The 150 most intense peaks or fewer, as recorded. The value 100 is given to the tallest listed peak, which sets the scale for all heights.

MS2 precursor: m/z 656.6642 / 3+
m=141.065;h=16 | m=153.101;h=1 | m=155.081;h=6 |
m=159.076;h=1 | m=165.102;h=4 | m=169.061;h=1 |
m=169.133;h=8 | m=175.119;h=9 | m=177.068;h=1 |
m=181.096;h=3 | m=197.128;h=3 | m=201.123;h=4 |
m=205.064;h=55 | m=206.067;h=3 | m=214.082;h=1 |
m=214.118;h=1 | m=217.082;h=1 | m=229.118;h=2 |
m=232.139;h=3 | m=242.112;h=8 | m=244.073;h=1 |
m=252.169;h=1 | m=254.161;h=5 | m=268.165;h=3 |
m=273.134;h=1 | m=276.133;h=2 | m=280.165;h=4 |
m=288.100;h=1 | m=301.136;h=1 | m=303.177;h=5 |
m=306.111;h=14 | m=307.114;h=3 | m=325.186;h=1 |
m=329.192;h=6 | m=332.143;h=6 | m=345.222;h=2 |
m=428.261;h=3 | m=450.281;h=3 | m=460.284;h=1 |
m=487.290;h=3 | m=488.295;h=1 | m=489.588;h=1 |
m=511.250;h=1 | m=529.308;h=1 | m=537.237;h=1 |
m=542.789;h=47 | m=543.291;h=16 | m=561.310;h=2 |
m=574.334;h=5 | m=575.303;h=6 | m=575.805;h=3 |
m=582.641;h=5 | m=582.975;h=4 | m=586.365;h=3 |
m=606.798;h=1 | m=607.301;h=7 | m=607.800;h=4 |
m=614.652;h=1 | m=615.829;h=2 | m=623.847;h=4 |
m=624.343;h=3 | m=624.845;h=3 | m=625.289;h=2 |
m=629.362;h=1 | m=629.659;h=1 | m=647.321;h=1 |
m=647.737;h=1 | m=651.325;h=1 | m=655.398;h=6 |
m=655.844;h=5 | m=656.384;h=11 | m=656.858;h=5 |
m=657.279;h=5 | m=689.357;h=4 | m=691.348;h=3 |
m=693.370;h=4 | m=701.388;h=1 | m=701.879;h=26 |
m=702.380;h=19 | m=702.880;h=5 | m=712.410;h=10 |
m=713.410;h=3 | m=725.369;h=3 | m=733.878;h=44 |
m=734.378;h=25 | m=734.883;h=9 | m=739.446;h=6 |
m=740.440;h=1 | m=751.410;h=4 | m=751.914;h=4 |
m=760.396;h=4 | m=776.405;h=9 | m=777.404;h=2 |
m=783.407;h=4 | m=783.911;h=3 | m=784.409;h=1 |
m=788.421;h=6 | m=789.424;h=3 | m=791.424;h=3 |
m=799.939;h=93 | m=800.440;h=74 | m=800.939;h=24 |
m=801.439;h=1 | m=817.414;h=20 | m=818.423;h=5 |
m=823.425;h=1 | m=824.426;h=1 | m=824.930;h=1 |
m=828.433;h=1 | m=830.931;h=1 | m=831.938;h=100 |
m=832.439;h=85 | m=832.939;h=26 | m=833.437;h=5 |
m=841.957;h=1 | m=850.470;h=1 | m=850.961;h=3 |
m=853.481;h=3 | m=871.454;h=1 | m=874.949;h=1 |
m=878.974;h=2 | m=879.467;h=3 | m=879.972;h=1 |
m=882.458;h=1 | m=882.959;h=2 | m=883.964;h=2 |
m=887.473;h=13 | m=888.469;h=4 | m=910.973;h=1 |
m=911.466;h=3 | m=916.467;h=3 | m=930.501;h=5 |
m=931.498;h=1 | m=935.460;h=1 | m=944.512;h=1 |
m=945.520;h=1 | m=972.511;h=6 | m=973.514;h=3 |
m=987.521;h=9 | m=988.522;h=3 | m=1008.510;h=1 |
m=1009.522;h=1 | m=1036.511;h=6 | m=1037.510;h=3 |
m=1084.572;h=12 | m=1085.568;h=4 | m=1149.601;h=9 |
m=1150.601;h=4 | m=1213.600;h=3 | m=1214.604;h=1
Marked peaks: y1 +R 175.119 | y7 776.405 | y11 1213.600 | y11^2+ 607.301 | y13^2+ +PR 733.878 | y14^2+ +V 783.407 | y15^2+ +P 831.938 | y16^2+ +T 882.458 | y17^2+ +G 910.973 | b2 +M[Oxidation]G 205.064 | b3 +T 306.111 | y7-CH4SO 712.410 | y11-CH4SO 1149.601 | y11-CH4SO^2+ 575.303 | y13-CH4SO^2+ 701.879 | y13-NH3^2+ 725.369 | y14-CH4SO^2+ 751.410 | y15-CH4SO^2+ 799.939 | y15-NH3^2+ 823.425 | y17-CH4SO^2+ 878.974 | b2-CH4SO 141.065 | b3-CH4SO 242.112 | b3-H2O 288.100 | a2 177.068 | internal PVPR 450.281 | internal PRPPQD 691.348 | b2 iso1 206.067 | b3 iso1 307.114 | y11-CH4SO^2+ iso1 575.805 | y11^2+ iso1 607.800 | y13-CH4SO^2+ iso1 702.380 | y13-CH4SO^2+ iso2 702.880 | y7-CH4SO iso1 713.410 | y13^2+ iso1 734.378 | y13^2+ iso2 734.883 | y14-CH4SO^2+ iso1 751.914 | y7 iso1 777.404 | y14^2+ iso1 783.911 | y14^2+ iso2 784.409 | y15-CH4SO^2+ iso1 800.440 | y15-CH4SO^2+ iso2 800.939 | y15-CH4SO^2+ iso3 801.439 | y15^2+ iso1 832.439 | y15^2+ iso2 832.939 | y15^2+ iso3 833.437 | y16^2+ iso1 882.959 | y11-CH4SO iso1 1150.601 | y11 iso1 1214.604
Putative peptide: M[Oxidation]GTPVPRPPQDM[Oxidation]GQIGVR
Reliability: almost certain
Modifications: oxidation on M1 and oxidation on M12
Elemental formula: C82H138N26O26S2
Share of listed intensity explained: 66%
Backbone bonds with an ion: 8 of 17
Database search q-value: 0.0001
From protein: Splicing factor 3B subunit 2 (SF3B2, Q13435)
Species: Homo sapiens

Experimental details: The sample was sourced from Homo sapiens. Conditions of this sample: strain: HEK293T; material: cells (anti-FLAG immunoprecipitate); treatment: empty vector control; time: 48 h after transfection; extract: glycine eluate, trypsin digest. Peptides were produced with trypsin as the protease. Data were collected with HCD fragmentation on Q Exactive.